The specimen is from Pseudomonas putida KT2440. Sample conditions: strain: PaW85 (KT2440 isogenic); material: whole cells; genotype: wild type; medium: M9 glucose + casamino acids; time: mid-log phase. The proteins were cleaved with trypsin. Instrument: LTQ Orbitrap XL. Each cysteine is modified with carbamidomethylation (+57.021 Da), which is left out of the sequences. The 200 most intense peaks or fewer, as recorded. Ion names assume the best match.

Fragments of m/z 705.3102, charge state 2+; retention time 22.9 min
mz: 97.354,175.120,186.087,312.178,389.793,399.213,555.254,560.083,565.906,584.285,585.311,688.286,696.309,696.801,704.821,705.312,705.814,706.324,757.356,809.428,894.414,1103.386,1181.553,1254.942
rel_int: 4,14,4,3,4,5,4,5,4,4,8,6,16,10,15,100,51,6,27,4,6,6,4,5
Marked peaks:
  175.12 y(1)
  186.09 b(2)
  312.18 y(2)
  399.21 y(3)
  555.25 y(10) 2+
  585.31 y(5)
  696.31 p-H2O 2+
  696.80 p-NH3 2+
  705.31 p 2+
  705.81 p 2+ M+1
  757.36 y(7)
  894.41 y(8)
ID: GQDNTHGN[Deamidated]SVSHR
Conf.: 98%
Precursor error: -1.5 ppm; Matched intensity: 79%; Protein match: Large ribosomal subunit protein uL3 (rplC, Q88QN5); Protein positions: 129-141; Organism: Pseudomonas putida